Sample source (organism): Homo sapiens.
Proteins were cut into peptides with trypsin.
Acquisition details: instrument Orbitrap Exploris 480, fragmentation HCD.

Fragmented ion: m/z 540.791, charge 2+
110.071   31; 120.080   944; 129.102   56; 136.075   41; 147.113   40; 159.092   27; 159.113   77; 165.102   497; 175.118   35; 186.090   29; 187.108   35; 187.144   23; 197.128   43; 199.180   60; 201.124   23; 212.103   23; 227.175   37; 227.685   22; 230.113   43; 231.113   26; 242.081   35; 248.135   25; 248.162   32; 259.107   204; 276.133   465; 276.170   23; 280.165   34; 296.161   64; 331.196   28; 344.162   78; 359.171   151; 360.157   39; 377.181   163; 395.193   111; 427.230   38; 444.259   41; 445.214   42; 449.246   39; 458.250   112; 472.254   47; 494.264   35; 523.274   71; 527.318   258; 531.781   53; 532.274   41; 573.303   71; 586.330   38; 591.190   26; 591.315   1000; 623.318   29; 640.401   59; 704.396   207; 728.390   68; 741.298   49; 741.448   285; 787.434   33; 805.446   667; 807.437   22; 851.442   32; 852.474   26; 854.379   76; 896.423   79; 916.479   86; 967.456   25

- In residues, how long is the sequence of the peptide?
  9 amino acid residues.

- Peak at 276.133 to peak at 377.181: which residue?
  Gap of 101.048 observed, consistent with residue mass 101.048 for threonine (T).

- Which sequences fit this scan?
  FQTLPVM(+15.99)TK, 99%

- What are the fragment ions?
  [(147.113, "y1"), (248.162, "y2"), (395.193, "y3"), (494.264, "y4"), (591.315, "y5"), (296.161, "y5^2"), (704.396, "y6"), (805.446, "y7"), (276.133, "b2"), (377.181, "b3"), (129.102, "y1-H2O"), (331.196, "y3-CH4SO"), (527.318, "y5-CH4SO"), (573.303, "y5-H2O"), (640.401, "y6-CH4SO"), (741.448, "y7-CH4SO"), (787.434, "y7-H2O"), (916.479, "y8-NH3"), (458.250, "y8-H2O^2"), (259.107, "b2-NH3"), (359.171, "b3-H2O"), (360.157, "b3-NH3"), (472.254, "b4-H2O"), (248.135, "a2"), (531.781, "precursor-H2O^2"), (532.274, "precursor-NH3^2"), (197.128, "int. PV"), (212.103, "int. QT-H2O"), (230.113, "int. QT"), (344.162, "int. PVM(+15.99)"), (120.080, "F immonium")]